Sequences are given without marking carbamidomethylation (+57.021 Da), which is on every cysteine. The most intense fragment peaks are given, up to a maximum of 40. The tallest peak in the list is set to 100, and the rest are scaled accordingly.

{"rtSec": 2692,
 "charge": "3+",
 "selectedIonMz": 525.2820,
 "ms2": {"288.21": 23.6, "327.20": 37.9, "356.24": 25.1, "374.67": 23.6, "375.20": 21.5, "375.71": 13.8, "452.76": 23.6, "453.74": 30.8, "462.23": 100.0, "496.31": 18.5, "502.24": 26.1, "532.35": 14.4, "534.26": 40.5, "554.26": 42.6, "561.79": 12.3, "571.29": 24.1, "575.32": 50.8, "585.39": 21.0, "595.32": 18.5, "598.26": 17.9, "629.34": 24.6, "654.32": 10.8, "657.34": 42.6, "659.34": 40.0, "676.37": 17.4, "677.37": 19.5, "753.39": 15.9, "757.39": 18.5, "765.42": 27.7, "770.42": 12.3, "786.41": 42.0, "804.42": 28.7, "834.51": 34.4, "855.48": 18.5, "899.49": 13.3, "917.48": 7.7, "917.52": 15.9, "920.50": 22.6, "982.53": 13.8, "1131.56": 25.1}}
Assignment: VLNVCALGATLSEAR (99%)
Modified residues: only the fixed ones; Chemical formula: C66H116N20O22S; Calculated monoisotopic mass: 1572.8294 Da; Precursor mass error: -3.3 ppm; Backbone bonds with an ion: 7 of 14; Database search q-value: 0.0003; Source protein: Phosphoribosylamine--glycine ligase (purD, Q9ABD2); Location: 384-398; Protein's organism: Caulobacter vibrioides; Order not shown by the fragments: V1-N3, V4-A6, G8-A9, E13-R15
Matched peaks:
m/z 327.20: b3
m/z 375.20: y3
m/z 462.23: y4
m/z 575.32: y5
m/z 657.34: b6
m/z 659.34: y6-NH3
m/z 676.37: y6
m/z 753.39: b7-NH3
m/z 770.42: b7
m/z 786.41: y8-H2O
m/z 804.42: y8
m/z 899.49: y9-H2O
m/z 917.52: y9
m/z 1131.56: y11-NH3

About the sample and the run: The origin of the sample is Caulobacter vibrioides NA1000. Proteins were cut into peptides with trypsin. Acquisition was done on timsTOF Pro.